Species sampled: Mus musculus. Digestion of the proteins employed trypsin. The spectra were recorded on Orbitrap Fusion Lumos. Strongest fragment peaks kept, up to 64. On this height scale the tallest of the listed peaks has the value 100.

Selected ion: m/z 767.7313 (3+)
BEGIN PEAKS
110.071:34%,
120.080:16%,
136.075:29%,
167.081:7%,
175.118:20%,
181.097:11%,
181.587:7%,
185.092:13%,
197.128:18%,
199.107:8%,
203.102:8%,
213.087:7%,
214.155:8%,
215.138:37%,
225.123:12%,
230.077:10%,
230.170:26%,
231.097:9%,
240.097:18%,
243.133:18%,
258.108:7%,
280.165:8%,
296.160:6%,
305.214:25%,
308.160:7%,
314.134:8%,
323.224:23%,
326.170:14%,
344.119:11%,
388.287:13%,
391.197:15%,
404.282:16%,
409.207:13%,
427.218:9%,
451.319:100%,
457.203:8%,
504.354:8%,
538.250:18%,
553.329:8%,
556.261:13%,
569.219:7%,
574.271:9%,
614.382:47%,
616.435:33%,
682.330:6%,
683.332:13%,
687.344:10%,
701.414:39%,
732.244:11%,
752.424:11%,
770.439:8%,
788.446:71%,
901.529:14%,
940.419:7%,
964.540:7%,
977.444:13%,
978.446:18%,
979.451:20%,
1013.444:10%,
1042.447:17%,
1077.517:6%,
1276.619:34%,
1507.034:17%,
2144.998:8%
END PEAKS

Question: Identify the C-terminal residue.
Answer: Lysine [K].

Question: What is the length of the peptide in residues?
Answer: Residues: 17.

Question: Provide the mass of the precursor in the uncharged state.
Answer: 2300.172 Da, obtained as 3 × (m/z − 1.00728).

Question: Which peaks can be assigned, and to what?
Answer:
* 136.075 = Y immonium
* 185.092 = int TT-H2O
* 203.102 = int TT
* 213.087 = int TE-H2O
* 215.138 = a2+
* 225.123 = b2-H2O+
* 230.077 = int DN
* 231.097 = int TE
* 240.097 = int EQ-H2O
* 243.133 = b2+
* 258.108 = int EQ
* 305.214 = whole tag
* 326.170 = b3-H2O+
* 344.119 = int DNN
* 427.218 = b4-H2O+
* 451.319 = y1+
* 457.203 = int IDNN
* 556.261 = b5-H2O+
* 574.271 = b5+
* 614.382 = y2+
* 701.414 = y3+
* 770.439 = y4-H2O+
* 788.446 = y4+
* 901.529 = y5+
* 1013.444 = b9-NH3+

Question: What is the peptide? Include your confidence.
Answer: {"ELTTEIDNNIEQISSYK(+304.21)": "99%"}

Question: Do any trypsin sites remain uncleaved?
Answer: No missed cleavages.

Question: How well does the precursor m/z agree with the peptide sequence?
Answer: The theoretical m/z is 767.7309, which gives an error of +0.5 ppm.

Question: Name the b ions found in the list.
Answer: b2 and b5.